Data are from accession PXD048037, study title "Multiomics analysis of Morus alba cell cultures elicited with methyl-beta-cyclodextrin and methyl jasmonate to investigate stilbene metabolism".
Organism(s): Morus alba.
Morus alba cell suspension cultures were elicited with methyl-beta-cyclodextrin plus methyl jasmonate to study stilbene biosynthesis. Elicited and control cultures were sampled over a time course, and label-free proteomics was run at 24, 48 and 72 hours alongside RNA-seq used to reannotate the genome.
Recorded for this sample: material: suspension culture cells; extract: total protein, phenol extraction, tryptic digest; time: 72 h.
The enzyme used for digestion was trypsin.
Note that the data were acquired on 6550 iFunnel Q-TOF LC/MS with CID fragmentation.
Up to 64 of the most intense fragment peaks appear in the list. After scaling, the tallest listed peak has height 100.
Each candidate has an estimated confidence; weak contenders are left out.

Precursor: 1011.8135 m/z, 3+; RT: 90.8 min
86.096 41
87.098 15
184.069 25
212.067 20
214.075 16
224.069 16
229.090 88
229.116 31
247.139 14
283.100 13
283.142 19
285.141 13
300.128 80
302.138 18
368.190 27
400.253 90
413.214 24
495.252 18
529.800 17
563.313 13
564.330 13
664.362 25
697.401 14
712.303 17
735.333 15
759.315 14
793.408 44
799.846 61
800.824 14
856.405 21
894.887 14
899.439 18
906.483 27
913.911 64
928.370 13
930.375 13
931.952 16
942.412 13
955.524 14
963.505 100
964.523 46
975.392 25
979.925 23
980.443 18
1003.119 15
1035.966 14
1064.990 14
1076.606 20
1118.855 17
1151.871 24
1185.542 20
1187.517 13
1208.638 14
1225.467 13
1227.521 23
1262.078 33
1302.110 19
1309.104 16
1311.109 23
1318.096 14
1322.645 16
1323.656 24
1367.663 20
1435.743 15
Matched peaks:
400.253	y4
563.313	y5
664.362	y6
793.408	y7
906.483	y8
963.505	y9
1076.606	y10
1322.645	y12
1435.743	y13
1311.109	y23 2+
1367.663	y24 2+
229.090	b2
300.128	b3
413.214	b4
899.439	b8
735.333	b13 2+
799.846	b14 2+
856.405	b15 2+
913.911	b16 2+
1035.966	b18 2+
1185.542	b21 2+
529.800	y10-H2O 2+
1302.110	y23-H2O 2+
212.067	b2-NH3
283.100	b3-NH3
495.252	b5-NH3
1309.104	b23-NH3 2+
229.116	ID internal
86.096	L/I immonium
1323.656	y12 iso1
Best match: NNAIVC[Carbamidomethyl]NIGHFDNEIDMLGLETYPGVK - probable, 90%
Molecular formula: C132H205N35O43S2 | Calculated monoisotopic mass: 3032.4372 Da | Precursor mass error: -6.1 ppm | From protein: Adenosylhomocysteinase (L484_026840, W9R5W4) | Protein positions: 341-367